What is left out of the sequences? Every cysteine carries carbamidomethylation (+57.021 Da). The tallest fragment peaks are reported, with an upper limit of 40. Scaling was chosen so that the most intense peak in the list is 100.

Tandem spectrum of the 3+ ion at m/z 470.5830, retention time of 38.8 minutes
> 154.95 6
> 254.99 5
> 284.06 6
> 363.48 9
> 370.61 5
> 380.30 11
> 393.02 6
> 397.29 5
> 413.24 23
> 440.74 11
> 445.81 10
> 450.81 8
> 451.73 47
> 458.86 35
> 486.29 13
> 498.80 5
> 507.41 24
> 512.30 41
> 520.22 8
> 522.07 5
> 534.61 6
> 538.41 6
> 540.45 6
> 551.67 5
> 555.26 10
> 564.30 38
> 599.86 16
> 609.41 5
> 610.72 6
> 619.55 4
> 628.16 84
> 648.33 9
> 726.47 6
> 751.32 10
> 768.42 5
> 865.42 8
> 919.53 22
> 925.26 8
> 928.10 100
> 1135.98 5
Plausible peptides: {"GPGANSTVTIVHTR": 0.99}
Calculated mass: 1408.7423 Da
Explained intensity: 55%
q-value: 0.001
From protein: Bifunctional protein FolD (folD, A0A975GM66)
Species: Desulfonema magnum
Precursor neutral mass: 1408.727 Da
Fragment annotation: 628.16 [y12 2+], 451.73 [y13 3+], 512.30 [y4], 564.30 [y10 2+], 507.41 [y9 2+], 413.24 [y3], 599.86 [y11 2+], 380.30 [b5-NH3], 440.74 [b10-H2O 2+], 555.26 [y10-H2O 2+], 445.81 [y13-H2O 3+], 154.95 [b2], 284.06 [b7-H2O 2+], 726.47 [y6], 768.42 [b9-NH3], 397.29 [b5], 609.41 [b13-H2O 2+], 619.55 [y12-H2O 2+]

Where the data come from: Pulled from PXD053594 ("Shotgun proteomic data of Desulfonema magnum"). Sample species: Desulfonema magnum str. Montpellier. The study asks how the sulfate-reducing Desulfobacteraceae family achieves its broad substrate range, using proteogenomics of six representative species grown on many substrates. This dataset holds shotgun proteomes of Desulfonema magnum cells grown with different single organic substrates (aliphatic acids and aromatic compounds), one run per substrate here. Conditions of this sample: material: cells; medium: succinate; extract: whole-cell lysate, in-solution tryptic digest (shotgun). Proteins were digested with trypsin. For these measurements the instrument was Bruker Daltonics amaZon series. Expect fragment mass errors of up to 0.5 m/z.